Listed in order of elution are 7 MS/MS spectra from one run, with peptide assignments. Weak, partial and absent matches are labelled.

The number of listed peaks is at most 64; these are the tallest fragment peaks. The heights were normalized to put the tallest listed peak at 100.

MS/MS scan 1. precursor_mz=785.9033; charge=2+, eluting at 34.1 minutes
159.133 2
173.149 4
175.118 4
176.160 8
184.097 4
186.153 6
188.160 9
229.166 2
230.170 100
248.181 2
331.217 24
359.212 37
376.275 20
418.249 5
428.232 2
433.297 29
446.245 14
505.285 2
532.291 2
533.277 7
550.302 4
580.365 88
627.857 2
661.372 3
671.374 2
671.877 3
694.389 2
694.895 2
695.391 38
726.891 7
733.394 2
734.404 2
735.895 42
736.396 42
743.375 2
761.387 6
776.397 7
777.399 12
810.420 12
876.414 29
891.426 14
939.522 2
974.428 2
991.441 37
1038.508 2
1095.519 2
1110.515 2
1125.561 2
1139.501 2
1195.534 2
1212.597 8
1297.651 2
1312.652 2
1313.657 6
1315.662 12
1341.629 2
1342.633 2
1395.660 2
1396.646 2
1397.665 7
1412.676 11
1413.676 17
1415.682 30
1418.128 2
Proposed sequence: (tmt)-ESSK(succ)DDFGK(tmt) [0.90]
Mods: a TMT 6/10/11-plex tag on the N-terminus, succinylation on K4 and a TMT 6/10/11-plex tag on K9; Calculated monoisotopic mass: 1569.7928 Da; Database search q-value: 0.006; Observed mass: 1569.792 Da
Marked peaks: 230.170 whole tag | 331.217 a1 | 359.212 b1 | 376.275 y1 | 418.249 a2 | 428.232 b2-H2O | 433.297 y2 | 446.245 b2 | 505.285 a3 | 533.277 b3 | 580.365 y3 | 695.391 y4 | 733.394 a4 | 743.375 b4-H2O | 761.387 b4 | 810.420 y5 | 876.414 b5 | 991.441 b6 | 1125.561 y7 | 1195.534 b8 | 1212.597 y8

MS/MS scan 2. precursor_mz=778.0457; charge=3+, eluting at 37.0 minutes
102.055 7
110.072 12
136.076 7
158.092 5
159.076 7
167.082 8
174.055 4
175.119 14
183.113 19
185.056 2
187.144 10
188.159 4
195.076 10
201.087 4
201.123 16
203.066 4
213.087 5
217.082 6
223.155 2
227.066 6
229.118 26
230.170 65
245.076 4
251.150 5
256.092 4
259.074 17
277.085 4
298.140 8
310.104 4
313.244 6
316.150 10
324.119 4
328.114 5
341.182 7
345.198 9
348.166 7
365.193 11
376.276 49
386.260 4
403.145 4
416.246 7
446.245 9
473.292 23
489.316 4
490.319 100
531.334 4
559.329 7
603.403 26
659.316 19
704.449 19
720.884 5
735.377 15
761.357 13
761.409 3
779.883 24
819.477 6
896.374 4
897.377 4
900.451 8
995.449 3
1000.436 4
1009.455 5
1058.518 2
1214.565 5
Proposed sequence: LDSAEDQHLVEM(ox)EDTLNK(tmt) [0.99]
Mods: oxidation on M12 and a TMT 6/10/11-plex tag on K18; Calculated monoisotopic mass: 2331.1103 Da; Observed mass: 2331.115 Da
Marked peaks: 102.055 Imm-E | 110.072 Imm-H | 159.076 internal-SA | 185.056 internal-DS-H2O | 201.087 internal-AE | 201.123 a2 | 203.066 internal-DS | 217.082 internal-DT | 223.155 internal-HL-CO | 227.066 internal-ED-H2O | 229.118 b2 | 230.170 whole tag | 245.076 internal-ED | 251.150 internal-HL | 259.074 internal-EM(ox)-H2O | 277.085 internal-EM(ox) | 298.140 b3-H2O | 316.150 b3 | 376.276 y1 | 403.145 internal-DSAE | 473.292 y2-NH3 | 490.319 y2 | 603.403 y3 | 704.449 y4 | 819.477 y5 | 896.374 b8 | 897.377 b8 isotope | 1009.455 b9

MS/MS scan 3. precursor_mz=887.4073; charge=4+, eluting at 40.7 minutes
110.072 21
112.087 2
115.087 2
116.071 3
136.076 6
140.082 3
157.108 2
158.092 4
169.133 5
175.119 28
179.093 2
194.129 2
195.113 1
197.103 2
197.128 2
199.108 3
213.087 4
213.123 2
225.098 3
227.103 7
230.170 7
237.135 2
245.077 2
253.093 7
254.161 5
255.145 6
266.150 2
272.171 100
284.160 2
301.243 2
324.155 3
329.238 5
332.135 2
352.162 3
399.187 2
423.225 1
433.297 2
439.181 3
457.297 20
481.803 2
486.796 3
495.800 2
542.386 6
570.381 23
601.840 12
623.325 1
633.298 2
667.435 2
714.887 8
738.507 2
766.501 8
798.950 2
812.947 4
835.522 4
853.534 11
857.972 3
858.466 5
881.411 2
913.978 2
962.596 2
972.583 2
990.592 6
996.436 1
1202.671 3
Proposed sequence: (tmt)-VQIPVSHPDPEPVSDNEDDSYDEEVHDPR via the M+1 peak [0.70] / (tmt)-VQIPVSHPDPEPVSDN(deam)EDDSYDEEVHDPR [0.30]
Observed mass: 3545.600 Da (M+1 peak)
Marked peaks under the best match: 110.072 Imm-H | 112.087 Imm-R-NH3 | 136.076 Imm-Y | 157.108 y1-H2O | 158.092 y1-NH3 | 169.133 internal-PV-CO | 175.119 y1 | 197.103 internal-SH-CO | 197.128 internal-PV | 199.108 internal-PE-CO | 213.087 internal-PD | 225.098 internal-SH | 227.103 internal-PE | 230.170 whole tag | 237.135 internal-VH | 245.077 internal-ED | 253.093 internal-HD | 254.161 y2-H2O | 255.145 y2-NH3 | 266.150 internal-PVS-H2O | 272.171 y2 | 284.160 internal-PVS | 301.243 a1 | 324.155 internal-PEP | 329.238 b1 | 352.162 internal-VHD | 399.187 internal-PVSD | 423.225 internal-PEPV | 439.181 internal-PDPE | 457.297 b2 | 486.796 b7-H2O++ | 495.800 b7++ | 542.386 a3 | 570.381 b3 | 601.840 b9++ | 623.325 y5 | 633.298 internal-PVSHPD | 667.435 b4 | 714.887 b11++ | 738.507 a5 | 766.501 b5 | 812.947 b13++ | 835.522 b6-H2O | 853.534 b6 | 881.411 y7 | 913.978 b15++ | 962.596 a7 | 972.583 b7-H2O | 990.592 b7 | 996.436 y8 | 1202.671 b9

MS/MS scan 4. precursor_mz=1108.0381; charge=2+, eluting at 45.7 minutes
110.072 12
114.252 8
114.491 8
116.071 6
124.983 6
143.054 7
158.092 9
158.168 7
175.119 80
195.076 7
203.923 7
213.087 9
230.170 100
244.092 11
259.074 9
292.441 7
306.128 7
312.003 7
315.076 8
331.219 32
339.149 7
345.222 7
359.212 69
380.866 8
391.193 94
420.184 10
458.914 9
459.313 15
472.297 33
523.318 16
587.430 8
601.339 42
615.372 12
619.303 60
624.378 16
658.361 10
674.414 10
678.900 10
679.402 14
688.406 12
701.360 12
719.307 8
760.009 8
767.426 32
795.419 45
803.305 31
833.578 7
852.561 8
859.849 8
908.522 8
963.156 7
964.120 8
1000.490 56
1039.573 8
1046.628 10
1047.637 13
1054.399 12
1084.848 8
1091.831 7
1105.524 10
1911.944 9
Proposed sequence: (tmt)-ELEGHISDLQEDLDSER via the M+1 peak [0.95]
Mods: a TMT 6/10/11-plex tag on the N-terminus; Calculated monoisotopic mass: 2213.0651 Da; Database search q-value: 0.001; Observed mass: 2214.062 Da (M+1 peak)
Marked peaks: 110.072 Imm-H | 158.092 y1-NH3 | 175.119 y1 | 230.170 whole tag | 331.219 a1 | 359.212 b1 | 391.193 y3 | 472.297 b2 | 601.339 b3 | 619.303 y5 | 658.361 b4 | 767.426 a5 | 795.419 b5

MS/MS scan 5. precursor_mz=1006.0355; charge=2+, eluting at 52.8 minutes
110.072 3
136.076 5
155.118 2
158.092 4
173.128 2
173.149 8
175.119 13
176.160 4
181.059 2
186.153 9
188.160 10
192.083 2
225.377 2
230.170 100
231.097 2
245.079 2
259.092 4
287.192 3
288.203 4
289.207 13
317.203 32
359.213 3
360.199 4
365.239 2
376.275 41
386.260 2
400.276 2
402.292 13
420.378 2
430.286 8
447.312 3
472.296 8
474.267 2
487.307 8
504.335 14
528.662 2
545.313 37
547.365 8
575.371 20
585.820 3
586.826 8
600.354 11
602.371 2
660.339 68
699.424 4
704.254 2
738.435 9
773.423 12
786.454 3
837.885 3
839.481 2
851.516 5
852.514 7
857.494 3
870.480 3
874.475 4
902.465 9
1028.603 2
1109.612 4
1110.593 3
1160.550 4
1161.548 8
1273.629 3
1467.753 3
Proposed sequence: no peptide assigned
Observed mass: 2010.056 Da

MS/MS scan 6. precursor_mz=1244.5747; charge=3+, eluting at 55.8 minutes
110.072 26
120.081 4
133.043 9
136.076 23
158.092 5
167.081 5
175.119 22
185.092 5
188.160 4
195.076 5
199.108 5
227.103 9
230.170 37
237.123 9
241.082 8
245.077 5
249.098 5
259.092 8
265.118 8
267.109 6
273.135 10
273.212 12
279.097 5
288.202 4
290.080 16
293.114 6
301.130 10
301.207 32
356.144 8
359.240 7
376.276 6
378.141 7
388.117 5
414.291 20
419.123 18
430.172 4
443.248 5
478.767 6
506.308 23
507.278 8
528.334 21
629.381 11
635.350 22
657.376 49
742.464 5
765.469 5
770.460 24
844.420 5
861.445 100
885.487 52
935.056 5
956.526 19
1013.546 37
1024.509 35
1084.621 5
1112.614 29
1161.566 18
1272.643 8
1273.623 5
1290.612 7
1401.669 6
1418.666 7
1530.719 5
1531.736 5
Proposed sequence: (tmt)-ALNEIDAGVC(cam)EEM(ox)TYEEIQEHYPEEFALR via the M+1 peak [0.99]
Mods: a TMT 6/10/11-plex tag on the N-terminus, carbamidomethylation on C10 and oxidation on M13; Calculated monoisotopic mass: 3729.7017 Da; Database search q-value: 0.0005; Observed mass: 3730.702 Da (M+1 peak)
Marked peaks: 110.072 Imm-H | 120.081 Imm-F | 133.043 Imm-C(cam) | 136.076 Imm-Y | 158.092 y1-NH3 | 175.119 y1 | 199.108 internal-PE-CO | 227.103 internal-PE | 230.170 whole tag | 237.123 internal-TY-CO | 241.082 internal-EE-H2O | 249.098 internal-EH-H2O | 259.092 internal-EE | 265.118 internal-TY | 267.109 internal-EH | 273.135 internal-HY-CO | 273.212 a1 | 288.202 y2 | 290.080 internal-C(cam)E | 293.114 internal-YE | 301.130 internal-HY | 301.207 b1 | 356.144 internal-PEE | 359.240 y3 | 414.291 b2 | 419.123 internal-C(cam)EE | 430.172 internal-EHY | 506.308 y4 | 528.334 b3 | 629.381 a4 | 635.350 y5 | 657.376 b4 | 742.464 a5 | 770.460 b5 | 844.420 y7-NH3 | 861.445 y7 | 885.487 b6 | 956.526 b7 | 1013.546 b8 | 1024.509 y8 | 1084.621 a9 | 1112.614 b9 | 1161.566 y9 | 1272.643 b10 | 1290.612 y10 | 1418.666 y11 | 1530.719 b12

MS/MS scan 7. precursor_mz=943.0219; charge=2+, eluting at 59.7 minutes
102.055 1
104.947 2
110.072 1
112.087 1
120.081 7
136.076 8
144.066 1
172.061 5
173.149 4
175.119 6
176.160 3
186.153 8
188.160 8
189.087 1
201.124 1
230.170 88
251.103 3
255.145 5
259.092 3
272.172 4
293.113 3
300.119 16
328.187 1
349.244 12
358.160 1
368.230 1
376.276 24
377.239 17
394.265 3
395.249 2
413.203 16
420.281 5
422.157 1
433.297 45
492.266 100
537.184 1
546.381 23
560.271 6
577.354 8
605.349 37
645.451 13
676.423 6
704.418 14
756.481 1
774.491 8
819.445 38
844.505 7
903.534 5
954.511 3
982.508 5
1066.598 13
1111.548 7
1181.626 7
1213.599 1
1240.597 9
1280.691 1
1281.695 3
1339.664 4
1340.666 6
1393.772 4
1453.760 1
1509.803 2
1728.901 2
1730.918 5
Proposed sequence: (tmt)-FDLVDYEEVLGK(tmt) [0.99]
Mods: a TMT 6/10/11-plex tag on the N-terminus and a TMT 6/10/11-plex tag on K12; Calculated monoisotopic mass: 1884.0286 Da; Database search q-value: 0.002; Observed mass: 1884.029 Da; Cleavage: one end was not made by the enzyme
Marked peaks: 102.055 Imm-E | 120.081 Imm-F | 136.076 Imm-Y | 230.170 whole tag | 259.092 internal-EE | 293.113 internal-YE | 328.187 internal-DLV | 349.244 a1 | 358.160 internal-EEV | 376.276 y1 | 377.239 b1 | 422.157 internal-YEE | 433.297 y2 | 492.266 b2 | 537.184 internal-DYEE | 546.381 y3 | 577.354 a3 | 605.349 b3 | 645.451 y4 | 676.423 a4 | 704.418 b4 | 756.481 y5-H2O | 774.491 y5 | 819.445 b5 | 903.534 y6 | 954.511 a6 | 982.508 b6 | 1066.598 y7 | 1111.548 b7 | 1181.626 y8 | 1240.597 b8 | 1280.691 y9 | 1339.664 b9 | 1340.666 b9 isotope | 1393.772 y10

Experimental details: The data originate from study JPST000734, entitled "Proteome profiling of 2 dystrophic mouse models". Organism(s): Mus musculus. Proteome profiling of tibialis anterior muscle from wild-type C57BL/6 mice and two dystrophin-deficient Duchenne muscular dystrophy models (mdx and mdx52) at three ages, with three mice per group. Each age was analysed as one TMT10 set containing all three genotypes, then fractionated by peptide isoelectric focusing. Recorded for this sample: strain: C57BL/6 background; material: tibialis anterior muscle; health: mixed: healthy and Duchenne muscular dystrophy models; time: 16 weeks of age; multiplexed genotypes: wild type, mdx, mdx52 (3 mice each); fraction: IEF fraction 11. Digestion was done with trypsin. MS instrument: Q Exactive | fragmentation: HCD.